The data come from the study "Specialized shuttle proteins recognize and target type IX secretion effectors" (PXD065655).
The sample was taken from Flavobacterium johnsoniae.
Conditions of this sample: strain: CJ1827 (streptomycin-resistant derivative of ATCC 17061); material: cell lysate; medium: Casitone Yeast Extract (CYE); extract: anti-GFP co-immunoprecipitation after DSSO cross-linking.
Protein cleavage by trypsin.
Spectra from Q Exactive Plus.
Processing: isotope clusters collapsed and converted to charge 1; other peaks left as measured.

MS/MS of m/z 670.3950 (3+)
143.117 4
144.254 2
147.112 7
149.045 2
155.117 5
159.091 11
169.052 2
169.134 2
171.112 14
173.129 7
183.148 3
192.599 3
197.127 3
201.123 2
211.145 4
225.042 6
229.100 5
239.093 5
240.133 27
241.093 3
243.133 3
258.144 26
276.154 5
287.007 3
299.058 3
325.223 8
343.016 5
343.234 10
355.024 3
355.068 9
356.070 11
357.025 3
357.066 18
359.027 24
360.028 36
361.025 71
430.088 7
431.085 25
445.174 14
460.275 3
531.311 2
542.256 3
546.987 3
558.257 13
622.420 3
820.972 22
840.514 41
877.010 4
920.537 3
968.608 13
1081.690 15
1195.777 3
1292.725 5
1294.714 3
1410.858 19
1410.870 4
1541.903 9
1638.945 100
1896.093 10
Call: LGSLPMSEILKPVIALAEK [almost certain]
Molecular formula: C92H161N21O26S | Calculated monoisotopic mass: 2008.1642 Da | Error: -0.5 ppm | Share of listed intensity explained: 53% | Backbone bonds with an ion: 13 of 18 | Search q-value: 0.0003 | Source protein: Glutathione hydrolase proenzyme (SAMN05444388_11428, A0A1M5UKB5) | Measured neutral mass: 2008.163 Da
Annotated peaks: 143.12 (a2); 147.11 (y1); 169.13 (internal-PV-CO); 171.11 (b2); 173.13 (internal-SL-CO); 183.15 (internal-LP-CO); 197.13 (internal-PV); 201.12 (internal-SL); 211.15 (internal-LP); 229.10 (internal-PM); 240.13 (b3-H2O); 243.13 (internal-EI); 258.14 (b3); 276.15 (y2); 325.22 (internal-KPV); 445.17 (internal-PMSE); 460.28 (y4); 531.31 (y5); 558.26 (internal-PMSEI); 840.51 (y8); 968.61 (y9); 1081.69 (y10); 1410.86 (y13); 1541.90 (y14); 1638.95 (y15); 1896.09 (y18)